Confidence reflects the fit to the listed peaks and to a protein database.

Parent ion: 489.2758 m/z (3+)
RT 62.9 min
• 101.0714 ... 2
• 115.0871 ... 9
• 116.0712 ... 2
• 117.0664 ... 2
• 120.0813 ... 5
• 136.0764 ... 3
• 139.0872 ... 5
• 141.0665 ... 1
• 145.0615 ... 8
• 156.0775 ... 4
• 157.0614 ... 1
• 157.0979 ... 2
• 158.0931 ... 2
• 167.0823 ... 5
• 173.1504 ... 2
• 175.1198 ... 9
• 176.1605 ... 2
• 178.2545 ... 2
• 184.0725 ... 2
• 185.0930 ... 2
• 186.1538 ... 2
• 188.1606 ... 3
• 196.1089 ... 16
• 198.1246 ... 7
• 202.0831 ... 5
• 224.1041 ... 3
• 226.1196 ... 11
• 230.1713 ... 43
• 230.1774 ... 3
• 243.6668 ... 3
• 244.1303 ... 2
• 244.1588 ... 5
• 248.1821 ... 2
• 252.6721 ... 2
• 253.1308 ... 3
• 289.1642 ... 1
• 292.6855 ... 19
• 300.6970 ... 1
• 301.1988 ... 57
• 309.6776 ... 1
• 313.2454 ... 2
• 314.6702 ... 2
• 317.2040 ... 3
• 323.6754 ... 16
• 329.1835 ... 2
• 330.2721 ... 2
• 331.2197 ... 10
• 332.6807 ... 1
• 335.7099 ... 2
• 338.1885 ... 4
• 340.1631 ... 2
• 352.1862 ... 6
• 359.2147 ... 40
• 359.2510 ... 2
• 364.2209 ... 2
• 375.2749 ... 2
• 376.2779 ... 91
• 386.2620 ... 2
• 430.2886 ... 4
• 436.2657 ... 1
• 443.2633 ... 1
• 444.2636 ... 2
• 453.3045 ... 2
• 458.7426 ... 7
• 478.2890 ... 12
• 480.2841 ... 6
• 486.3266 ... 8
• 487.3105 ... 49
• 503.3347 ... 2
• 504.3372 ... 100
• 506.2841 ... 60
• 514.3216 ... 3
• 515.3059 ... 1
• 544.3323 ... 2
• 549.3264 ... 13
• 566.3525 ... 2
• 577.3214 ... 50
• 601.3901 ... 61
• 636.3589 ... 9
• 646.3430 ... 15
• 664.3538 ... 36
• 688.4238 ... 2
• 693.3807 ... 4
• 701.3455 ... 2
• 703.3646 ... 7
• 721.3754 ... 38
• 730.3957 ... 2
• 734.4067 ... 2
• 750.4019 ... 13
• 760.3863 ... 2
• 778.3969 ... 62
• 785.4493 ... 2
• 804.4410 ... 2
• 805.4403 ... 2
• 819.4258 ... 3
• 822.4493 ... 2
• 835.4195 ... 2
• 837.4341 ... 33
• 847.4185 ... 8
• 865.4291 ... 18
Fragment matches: 504.34: y2, 376.28: y1, 778.40: b6, 601.39: y3, 506.28: b2, 301.20: y3^2+, 577.32: b3, 487.31: y2-NH3, 230.17: tag ion, 359.21: b1, 721.38: b5, 664.35: b4, 837.43: a7, 292.69: y3-NH3^2+, 865.43: b7, 646.34: b4-H2O, 750.40: a6, 549.33: a3, 478.29: a2, 226.12: internal PQ, 331.22: a1, 636.36: a4, 486.33: y2-H2O, 145.06: internal SG, 847.42: b7-H2O, 703.36: b5-H2O, 198.12: internal PQ-CO, 120.08: Imm-F, 244.16: y2-NH3^2+, 202.08: internal SGG, 167.08: internal SP-H2O, 693.38: a5, 117.07: internal SG-CO, 364.22: y5-H2O^2+, 688.42: y4, 184.07: internal SGG-H2O, 157.10: internal SP-CO, 359.25: y1-NH3, 335.71: y4-H2O^2+, 760.39: b6-H2O, 252.67: y2^2+, 101.07: Imm-Q, 185.09: internal SP
Call: (+229.16)-Q(+0.98)FASGGSPQK(+229.16) 99%
Modifications: a TMT 6/10/11-plex tag on the N-terminus, deamidation on Q1 and a TMT 6/10/11-plex tag on K10; Formula: C59[13C]8H106N14[15N]2O20; Monoisotopic mass: 1464.7978 Da; Explained intensity: 84%; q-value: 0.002; From protein: Small ribosomal subunit protein uS12 (rpsL, B8G1W1); Residues: 35-44; Protein's organism: Desulfitobacterium hafniense

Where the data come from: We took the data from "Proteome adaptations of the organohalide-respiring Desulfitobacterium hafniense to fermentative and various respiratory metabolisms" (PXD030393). The sample under study is from Desulfitobacterium hafniense DCB-2. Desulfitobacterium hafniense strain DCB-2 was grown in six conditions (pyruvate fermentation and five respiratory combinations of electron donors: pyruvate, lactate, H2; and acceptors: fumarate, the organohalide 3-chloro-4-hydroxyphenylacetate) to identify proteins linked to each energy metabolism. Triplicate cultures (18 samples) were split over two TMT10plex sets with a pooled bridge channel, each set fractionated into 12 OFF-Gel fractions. Sample details: strain: DCB-2; material: cells; extract: OFF-Gel peptide fraction; fraction: 06. Proteins were proteolysed with trypsin. The peptide ions were fragmented by HCD; the mass spectrometer was Orbitrap Fusion Lumos.